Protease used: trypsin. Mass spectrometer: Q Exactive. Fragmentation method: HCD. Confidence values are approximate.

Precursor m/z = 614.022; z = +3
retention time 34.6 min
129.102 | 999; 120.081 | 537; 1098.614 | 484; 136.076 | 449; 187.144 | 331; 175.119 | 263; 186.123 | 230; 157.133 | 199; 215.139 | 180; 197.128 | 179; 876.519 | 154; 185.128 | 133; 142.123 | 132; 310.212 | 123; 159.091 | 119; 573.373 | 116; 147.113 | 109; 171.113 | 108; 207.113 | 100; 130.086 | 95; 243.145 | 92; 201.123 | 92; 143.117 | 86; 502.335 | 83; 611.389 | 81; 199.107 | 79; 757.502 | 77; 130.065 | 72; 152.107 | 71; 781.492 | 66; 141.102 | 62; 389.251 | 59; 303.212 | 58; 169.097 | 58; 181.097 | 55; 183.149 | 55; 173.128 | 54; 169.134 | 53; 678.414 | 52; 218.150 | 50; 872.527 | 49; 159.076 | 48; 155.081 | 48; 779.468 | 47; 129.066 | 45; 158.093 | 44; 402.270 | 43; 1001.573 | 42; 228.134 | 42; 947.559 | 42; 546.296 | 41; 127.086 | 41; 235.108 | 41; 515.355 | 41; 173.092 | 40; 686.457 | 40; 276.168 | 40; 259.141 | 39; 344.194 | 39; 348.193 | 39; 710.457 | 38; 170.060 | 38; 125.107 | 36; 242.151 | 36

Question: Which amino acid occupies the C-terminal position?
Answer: Arginine, written R.

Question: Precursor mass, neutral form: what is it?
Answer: Result 1839.044 Da; calc: (m/z − 1.00728) × 3.

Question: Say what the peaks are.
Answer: 175.12 (y1 +R) | 276.17 (y2 +T) | 389.25 (y3 +I) | 502.34 (y4 +L) | 573.37 (y5 +A) | 686.46 (y6 +L) | 757.50 (y7 +A) | 872.53 (y8 +D) | 1001.57 (y9 +E) | 1098.61 (y10 +P) | 215.14 (b2 +LT) | 158.09 (y1-NH3) | 259.14 (y2-NH3) | 186.12 (y3-H2O++) | 197.13 (b2-H2O) | 310.21 (b3-H2O) | 187.14 (a2) | 243.15 (internal GGK) | 344.19 (internal TGGK)

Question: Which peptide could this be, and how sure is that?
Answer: LTLATGGKPEDALALITR
How sure: 99%

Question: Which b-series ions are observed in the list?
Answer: b2.